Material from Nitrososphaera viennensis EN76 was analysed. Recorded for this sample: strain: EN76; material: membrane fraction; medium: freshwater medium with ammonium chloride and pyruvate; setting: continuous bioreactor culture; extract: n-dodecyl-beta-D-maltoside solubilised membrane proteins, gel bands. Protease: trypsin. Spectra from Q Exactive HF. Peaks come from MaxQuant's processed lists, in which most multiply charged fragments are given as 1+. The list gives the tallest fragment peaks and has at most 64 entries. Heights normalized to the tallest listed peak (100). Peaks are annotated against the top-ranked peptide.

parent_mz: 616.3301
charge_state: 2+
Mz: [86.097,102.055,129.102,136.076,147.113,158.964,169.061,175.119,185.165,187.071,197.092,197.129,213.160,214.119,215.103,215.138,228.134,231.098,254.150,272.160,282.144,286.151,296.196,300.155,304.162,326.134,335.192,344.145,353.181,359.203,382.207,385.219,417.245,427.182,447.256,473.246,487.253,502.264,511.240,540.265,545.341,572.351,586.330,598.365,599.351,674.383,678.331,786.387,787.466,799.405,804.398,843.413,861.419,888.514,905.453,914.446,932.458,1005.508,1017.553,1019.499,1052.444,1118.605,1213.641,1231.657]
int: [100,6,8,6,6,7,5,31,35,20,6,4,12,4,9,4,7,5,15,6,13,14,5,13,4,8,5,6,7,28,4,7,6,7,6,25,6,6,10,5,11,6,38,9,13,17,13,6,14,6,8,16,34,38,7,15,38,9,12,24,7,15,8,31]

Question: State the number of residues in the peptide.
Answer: 10 residues in total.

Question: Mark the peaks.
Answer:
y1 175.119
y2 304.162
y3 417.245
y4 545.341
y5 674.383
y6 787.466
y7 888.514
y8 1017.553
y9 1118.605
b2 215.103
b3 344.145
y2-H2O 286.151
b2-H2O 197.092
b3-H2O 326.134
b4-H2O 427.182
b5-H2O 540.265
parent 1231.657
imm(L/I) 86.097
imm(E) 102.055

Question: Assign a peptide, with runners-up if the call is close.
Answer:
1. [+42.0106]-ATETIEKIER (99%)

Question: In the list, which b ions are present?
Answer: b2 and b3.